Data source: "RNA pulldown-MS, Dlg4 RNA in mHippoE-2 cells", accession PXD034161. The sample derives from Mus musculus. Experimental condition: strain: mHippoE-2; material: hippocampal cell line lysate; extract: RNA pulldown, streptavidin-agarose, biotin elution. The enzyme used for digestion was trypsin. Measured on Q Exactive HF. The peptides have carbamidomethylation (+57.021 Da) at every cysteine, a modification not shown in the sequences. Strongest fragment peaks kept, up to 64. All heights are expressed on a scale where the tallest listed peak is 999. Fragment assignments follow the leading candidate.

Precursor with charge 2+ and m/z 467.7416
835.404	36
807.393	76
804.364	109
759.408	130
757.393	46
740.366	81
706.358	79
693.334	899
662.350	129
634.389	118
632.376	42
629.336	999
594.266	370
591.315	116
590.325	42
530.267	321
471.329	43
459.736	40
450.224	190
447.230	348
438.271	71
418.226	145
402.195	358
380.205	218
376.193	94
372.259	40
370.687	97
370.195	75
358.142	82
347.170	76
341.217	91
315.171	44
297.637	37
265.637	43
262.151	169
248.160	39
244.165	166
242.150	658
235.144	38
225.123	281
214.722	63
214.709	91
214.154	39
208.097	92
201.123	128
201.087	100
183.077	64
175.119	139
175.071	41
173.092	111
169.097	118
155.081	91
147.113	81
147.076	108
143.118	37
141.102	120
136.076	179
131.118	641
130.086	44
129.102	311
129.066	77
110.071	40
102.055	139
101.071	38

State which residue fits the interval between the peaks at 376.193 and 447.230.
The gap is 71.037, which matches alanine (A), residue mass 71.037.

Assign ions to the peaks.
175.119 → y1 +R
262.151 → y2 +S
376.193 → y3 +N
447.230 → y4 +A
594.266 → y5 +M(+15.99)
297.637 → y5++
693.334 → y6 +V
347.170 → y6++
242.150 → b2 +LQ
341.217 → b3 +V
530.267 → y5-CH4SO
265.637 → y5-CH4SO++
629.336 → y6-CH4SO
315.171 → y6-CH4SO++
757.393 → y7-CH4SO
804.364 → y7-NH3
402.195 → y7-H2O++
225.123 → b2-NH3
214.154 → a2
101.071 → Imm-Q

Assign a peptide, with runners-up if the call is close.
LQVM(+15.99)ANSR - near certain